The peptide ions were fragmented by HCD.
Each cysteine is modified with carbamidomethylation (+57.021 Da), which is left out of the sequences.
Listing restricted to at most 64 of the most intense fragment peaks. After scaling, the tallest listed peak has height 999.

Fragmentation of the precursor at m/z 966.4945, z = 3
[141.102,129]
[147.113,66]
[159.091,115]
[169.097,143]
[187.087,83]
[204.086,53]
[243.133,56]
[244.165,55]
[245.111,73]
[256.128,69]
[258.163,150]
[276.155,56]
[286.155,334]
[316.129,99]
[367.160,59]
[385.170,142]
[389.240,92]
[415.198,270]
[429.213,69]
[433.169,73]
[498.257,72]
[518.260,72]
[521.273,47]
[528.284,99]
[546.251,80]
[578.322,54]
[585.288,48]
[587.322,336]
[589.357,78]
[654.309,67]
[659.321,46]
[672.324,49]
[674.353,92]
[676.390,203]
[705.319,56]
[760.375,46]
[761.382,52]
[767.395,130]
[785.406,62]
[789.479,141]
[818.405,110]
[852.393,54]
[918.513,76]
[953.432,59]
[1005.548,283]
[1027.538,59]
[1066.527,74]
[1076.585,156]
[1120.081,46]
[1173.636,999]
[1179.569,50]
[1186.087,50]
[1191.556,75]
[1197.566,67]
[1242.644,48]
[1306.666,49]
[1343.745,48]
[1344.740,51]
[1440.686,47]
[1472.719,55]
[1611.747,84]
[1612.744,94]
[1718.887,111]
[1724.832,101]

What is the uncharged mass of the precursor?
That works out to 2896.462 Da: (m/z − 1.00728) × 3.

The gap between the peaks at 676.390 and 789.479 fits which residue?
The distance between the peaks is 113.089, which fits the residue mass of leucine or isoleucine (L/I), 113.084.

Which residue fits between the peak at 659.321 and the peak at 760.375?
The residue matching the gap of 101.054 is threonine (T), residue mass 101.048.

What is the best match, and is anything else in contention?
- VWELMTFGSKPYDGIPASEISSILEK [0.99]

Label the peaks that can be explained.
147.11 [y1+], 276.16 [y2+], 389.24 [y3+], 589.36 [y5+], 676.39 [y6+], 789.48 [y7+], 918.51 [y8+], 1005.55 [y9+], 1076.59 [y10+], 1173.64 [y11+], 587.32 [y11++], 1343.75 [y13+], 1718.89 [y16+], 1120.08 [y21++], 1306.67 [y24++], 286.16 [b2+], 415.20 [b3+], 528.28 [b4+], 659.32 [b5+], 760.38 [b6+], 1611.75 [b14+], 1724.83 [b15+], 578.32 [y11-H2O++], 258.16 [a2+], 141.10 [internal PA-CO], 169.10 [internal PA], 243.13 [internal EL], 256.13 [internal PAS], 316.13 [internal WE], 385.17 [internal PASE], 429.21 [internal WEL], 433.17 [internal PYDG], 498.26 [internal PASEI], 585.29 [internal PASEIS], 159.09 [W immonium], 1344.74 [y13+ M+1], 1612.74 [b14+ M+1]

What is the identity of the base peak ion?
The identity of the m/z 1173.636 peak is y11+: the last 11 residues (PASEISSILEK), charge 1+.

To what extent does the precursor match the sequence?
Against the calculated m/z of 966.4929, the error is +1.7 ppm.

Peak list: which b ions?
b2, b3, b4, b5, b6, b14 and b15.

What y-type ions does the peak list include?
y1, y2, y3, y5, y6, y7, y8, y9, y10, y11, y13, y16, y21 and y24.